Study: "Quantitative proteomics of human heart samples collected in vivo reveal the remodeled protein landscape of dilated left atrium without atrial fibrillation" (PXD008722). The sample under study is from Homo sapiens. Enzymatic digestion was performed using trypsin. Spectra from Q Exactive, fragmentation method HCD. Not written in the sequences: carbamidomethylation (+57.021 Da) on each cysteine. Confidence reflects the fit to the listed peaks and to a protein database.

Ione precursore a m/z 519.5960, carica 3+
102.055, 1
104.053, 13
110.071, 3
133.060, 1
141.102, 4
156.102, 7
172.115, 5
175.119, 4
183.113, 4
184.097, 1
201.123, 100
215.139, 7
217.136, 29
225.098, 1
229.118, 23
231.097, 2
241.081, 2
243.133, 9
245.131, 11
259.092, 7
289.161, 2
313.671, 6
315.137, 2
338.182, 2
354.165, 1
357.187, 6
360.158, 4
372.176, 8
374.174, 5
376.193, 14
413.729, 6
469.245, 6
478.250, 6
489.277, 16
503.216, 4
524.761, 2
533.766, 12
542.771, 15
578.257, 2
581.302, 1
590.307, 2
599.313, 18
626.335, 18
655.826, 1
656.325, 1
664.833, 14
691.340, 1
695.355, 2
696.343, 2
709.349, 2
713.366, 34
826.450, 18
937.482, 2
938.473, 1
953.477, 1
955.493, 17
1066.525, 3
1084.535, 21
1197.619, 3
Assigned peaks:
175.12  y_1 +R
289.16  y_2 +N
376.19  y_3 +S
489.28  y_4 +L
626.34  y_5 +H
313.67  y_5++
713.37  y_6 +S
357.19  y_6++
826.45  y_7 +L
413.73  y_7++
955.49  y_8 +E
478.25  y_8++
1084.54  y_9 +E
542.77  y_9++
1197.62  y_10 +L
599.31  y_10++
664.83  y_11++ +M
229.12  b_2 +DI
360.16  b_3 +M
695.36  y_6-H2O
696.34  y_6-NH3
937.48  y_8-H2O
938.47  y_8-NH3
469.25  y_8-H2O++
1066.53  y_9-H2O
533.77  y_9-H2O++
590.31  y_10-H2O++
655.83  y_11-H2O++
656.33  y_11-NH3++
201.12  a_2
215.14  internal-LE-CO
217.14  internal-IM-CO
225.10  internal-SH
231.10  internal-EE-CO
241.08  internal-EE-H2O
243.13  internal-LE
245.13  internal-IM
259.09  internal-EE
338.18  internal-LSH
354.17  internal-LEE-H2O
372.18  internal-LEE
374.17  internal-MLE
503.22  internal-MLEE
102.06  immonium E
104.05  immonium M
110.07  immonium H
Sequence: DIMLEELSHLSNR (0.99)
Modified residues: none
Calculated mass: 1555.7664 Da
Bond coverage: 11 of 12
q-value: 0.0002
Protein match: Myozenin-2 (MYOZ2, Q9NPC6)
Neutral mass: 1555.766 Da
Order not shown by the fragments: D1-I2